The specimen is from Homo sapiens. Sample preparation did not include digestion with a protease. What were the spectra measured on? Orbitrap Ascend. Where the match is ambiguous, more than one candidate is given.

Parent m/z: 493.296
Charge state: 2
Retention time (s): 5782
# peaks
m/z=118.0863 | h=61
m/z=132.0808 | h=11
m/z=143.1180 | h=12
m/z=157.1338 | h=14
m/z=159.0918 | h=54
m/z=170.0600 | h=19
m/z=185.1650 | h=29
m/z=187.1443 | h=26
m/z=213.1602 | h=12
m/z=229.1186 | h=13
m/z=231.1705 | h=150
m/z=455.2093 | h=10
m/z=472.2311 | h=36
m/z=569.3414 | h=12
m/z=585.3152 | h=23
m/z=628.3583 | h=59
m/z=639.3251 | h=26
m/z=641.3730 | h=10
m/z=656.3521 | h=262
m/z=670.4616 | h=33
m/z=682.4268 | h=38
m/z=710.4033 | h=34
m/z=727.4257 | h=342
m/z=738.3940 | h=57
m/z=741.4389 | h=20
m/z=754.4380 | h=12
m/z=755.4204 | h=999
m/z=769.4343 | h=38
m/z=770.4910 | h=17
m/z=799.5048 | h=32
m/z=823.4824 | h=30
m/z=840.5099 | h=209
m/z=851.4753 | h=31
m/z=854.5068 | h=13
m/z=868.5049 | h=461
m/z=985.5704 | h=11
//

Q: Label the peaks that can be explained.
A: {"118.0863": "y1 +V", "231.1705": "y2 +L", "670.4616": "y6", "799.5048": "y7 +E", "472.2311": "b3 +WER", "585.3152": "b4 +L", "656.3521": "b5 +A", "755.4204": "b6 +V", "868.5049": "b7 +L", "213.1602": "y2-H2O", "639.3251": "b5-NH3", "738.3940": "b6-NH3", "851.4753": "b7-NH3", "628.3583": "a5", "727.4257": "a6", "840.5099": "a7", "159.0918": "immonium W"}

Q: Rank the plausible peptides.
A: WERLAVLV
Confidence: near certain, 99%

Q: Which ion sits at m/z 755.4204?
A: The m/z 755.4204 peak is b6, meaning the first 6 residues (WERLAV), charge 1+.

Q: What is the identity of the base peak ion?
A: m/z 755.4204 is b6: the first 6 residues (WERLAV), charge 1+.